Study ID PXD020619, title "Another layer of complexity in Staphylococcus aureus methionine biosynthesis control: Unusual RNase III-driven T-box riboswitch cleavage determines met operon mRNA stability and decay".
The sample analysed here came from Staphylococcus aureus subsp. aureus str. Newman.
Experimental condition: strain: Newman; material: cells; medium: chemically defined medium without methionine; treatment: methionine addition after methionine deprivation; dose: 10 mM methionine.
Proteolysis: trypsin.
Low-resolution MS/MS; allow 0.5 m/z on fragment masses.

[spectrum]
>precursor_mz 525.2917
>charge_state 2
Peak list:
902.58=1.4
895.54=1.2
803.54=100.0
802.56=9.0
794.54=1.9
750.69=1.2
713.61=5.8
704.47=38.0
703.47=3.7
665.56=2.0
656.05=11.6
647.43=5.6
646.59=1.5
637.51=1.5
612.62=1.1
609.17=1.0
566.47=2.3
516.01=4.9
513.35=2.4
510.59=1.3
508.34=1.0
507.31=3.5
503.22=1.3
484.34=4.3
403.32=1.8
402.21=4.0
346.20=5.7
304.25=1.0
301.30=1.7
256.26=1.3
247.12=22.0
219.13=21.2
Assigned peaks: 256.26: y2 +TK(+8); 484.34: y4 +VE; 704.47: y6 +GY; 803.54: y7 +V; 402.21: y7++; 247.12: b2 +FV; 346.20: b3 +V; 566.47: b5 +GY; 895.54: b8 +VET; 219.13: a2
Proposed peptide: FVVGYVETK(+8)
How sure: 99%
Theoretical neutral mass: 1048.5684 Da
Bonds covered: 5 of 8
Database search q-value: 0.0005
Source protein: Uncharacterized protein (NWMN_1635, A0A0H3KDC8)
Precursor neutral mass: 1048.569 Da
Residues whose order the peaks leave open: F1-V2, G4-Y5, V6-E7